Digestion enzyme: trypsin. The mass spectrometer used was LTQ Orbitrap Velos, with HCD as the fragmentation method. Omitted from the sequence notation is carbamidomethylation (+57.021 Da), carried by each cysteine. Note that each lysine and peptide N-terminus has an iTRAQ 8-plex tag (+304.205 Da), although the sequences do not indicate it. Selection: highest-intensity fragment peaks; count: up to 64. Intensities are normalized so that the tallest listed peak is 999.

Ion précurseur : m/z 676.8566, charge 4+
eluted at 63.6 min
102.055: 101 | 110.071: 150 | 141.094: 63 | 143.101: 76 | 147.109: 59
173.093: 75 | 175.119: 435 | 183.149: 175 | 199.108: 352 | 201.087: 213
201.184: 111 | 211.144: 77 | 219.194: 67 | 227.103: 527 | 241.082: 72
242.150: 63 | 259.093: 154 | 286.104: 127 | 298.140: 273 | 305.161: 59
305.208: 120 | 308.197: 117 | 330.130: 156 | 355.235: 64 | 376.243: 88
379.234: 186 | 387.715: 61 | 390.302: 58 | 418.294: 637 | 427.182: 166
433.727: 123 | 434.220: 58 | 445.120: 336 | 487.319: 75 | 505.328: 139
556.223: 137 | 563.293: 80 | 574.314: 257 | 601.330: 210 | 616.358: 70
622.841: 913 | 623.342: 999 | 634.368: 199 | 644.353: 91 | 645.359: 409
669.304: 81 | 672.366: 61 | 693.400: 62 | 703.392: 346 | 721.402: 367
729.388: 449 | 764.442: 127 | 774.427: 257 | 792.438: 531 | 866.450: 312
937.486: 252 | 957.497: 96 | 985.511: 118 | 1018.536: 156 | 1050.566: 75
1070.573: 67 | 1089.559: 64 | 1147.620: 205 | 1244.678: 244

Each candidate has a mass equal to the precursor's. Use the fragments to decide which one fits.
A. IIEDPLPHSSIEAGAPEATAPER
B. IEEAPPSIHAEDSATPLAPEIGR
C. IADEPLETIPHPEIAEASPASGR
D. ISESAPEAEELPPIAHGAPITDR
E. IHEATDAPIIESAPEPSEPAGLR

The answer is ISESAPEAEELPPIAHGAPITDR, option D. Ion types: b and y; matched: 3 for A, 2 for B, 3 for C, 18 for D and 3 for E.

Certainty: almost certain
Matched peaks:
102.055  immonium E
110.071  immonium H
173.093  internal EA-CO
175.119  y1
183.149  internal LP-CO
199.108  internal PE-CO
201.087  internal EA
211.144  internal LP
227.103  internal PE
241.082  internal EE-H2O
259.093  internal EE
298.140  internal APE
305.208  whole tag
308.197  internal LPP
330.130  internal EAE
379.234  internal PPIA
390.302  a1
418.294  b1
427.182  internal PEAE
433.727  y8 2+
487.319  b2-H2O
505.328  b2
556.223  internal PEAEE
574.314  y11 2+
601.330  y5
616.358  b3-H2O
622.841  y12 2+
623.342  y12 2+ iso1
634.368  b3
669.304  internal PEAEEL
672.366  y6
693.400  a4
703.392  b4-H2O
721.402  b4
729.388  y7
764.442  a5
774.427  b5-H2O
792.438  b5
866.450  y8
937.486  y9
1018.536  b7
1050.566  y10
1147.620  y11
1244.678  y12